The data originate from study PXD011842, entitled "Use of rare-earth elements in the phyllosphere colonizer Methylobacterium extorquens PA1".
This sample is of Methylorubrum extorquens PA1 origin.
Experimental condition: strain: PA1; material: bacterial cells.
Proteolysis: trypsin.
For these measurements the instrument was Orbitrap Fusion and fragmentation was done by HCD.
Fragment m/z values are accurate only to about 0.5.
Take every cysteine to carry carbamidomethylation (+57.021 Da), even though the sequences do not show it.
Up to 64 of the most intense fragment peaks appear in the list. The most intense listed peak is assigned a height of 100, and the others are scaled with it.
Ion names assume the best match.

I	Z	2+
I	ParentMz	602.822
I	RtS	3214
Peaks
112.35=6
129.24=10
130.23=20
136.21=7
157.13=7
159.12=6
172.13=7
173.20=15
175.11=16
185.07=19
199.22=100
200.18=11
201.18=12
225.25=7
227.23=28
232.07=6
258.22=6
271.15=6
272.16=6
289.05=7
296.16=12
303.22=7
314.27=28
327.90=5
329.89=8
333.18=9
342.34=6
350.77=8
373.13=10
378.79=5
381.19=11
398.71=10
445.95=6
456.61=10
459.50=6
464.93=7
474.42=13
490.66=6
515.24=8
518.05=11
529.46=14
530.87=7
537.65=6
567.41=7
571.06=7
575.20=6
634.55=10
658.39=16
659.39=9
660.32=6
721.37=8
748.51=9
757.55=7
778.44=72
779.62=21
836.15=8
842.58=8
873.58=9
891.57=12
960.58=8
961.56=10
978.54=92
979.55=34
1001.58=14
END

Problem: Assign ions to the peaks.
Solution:
175.11	y1
474.42	y4
721.37	y6
778.44	y7
891.57	y8
978.54	y9
227.23	b2
314.27	b3
157.13	y1-H2O
960.58	y9-H2O
961.56	y9-NH3
199.22	a2
873.58	a9 or y8-H2O
779.62	y7+i
979.55	y9+i

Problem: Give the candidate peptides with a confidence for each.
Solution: IISIGSCLGER - 99%

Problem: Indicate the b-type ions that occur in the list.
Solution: b2 and b3.

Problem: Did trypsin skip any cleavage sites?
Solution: Missed cleavages: none.

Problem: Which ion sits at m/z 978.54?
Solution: It is y9 at m/z 978.54: the last 9 residues (SIGSCLGER), charge 1+.

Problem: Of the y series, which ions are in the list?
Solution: y1, y4, y6, y7, y8 and y9.